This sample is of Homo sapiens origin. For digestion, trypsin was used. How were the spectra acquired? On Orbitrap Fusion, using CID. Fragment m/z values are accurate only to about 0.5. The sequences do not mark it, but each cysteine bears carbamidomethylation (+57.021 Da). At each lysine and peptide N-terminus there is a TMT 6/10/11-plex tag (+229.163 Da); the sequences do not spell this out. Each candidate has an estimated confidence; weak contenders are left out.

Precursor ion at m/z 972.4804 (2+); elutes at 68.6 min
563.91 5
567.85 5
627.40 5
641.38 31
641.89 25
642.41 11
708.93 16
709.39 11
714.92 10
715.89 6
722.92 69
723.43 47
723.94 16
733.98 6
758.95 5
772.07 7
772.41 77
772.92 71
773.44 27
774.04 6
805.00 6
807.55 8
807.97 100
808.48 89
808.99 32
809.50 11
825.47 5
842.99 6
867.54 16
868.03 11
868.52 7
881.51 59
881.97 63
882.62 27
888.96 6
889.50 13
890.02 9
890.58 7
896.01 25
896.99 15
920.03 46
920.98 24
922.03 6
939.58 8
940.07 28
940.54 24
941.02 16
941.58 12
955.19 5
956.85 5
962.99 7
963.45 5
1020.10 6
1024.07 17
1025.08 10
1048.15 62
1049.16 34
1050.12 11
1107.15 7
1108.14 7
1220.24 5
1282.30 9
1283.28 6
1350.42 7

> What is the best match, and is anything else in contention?
TQAGFADGAPHYVAFY - 0.95

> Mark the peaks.
722.92 b12++, 733.98 b5, 805.00 b6, 807.97 b14++, 881.51 b15++, 896.01 y7, 896.99 y7 isotope, 920.03 b7, 920.98 b7 isotope, 1020.10 a9, 1024.07 y9, 1025.08 y9 isotope, 1048.15 b9, 1049.16 b9 isotope, 1282.30 b11, 1283.28 b11 isotope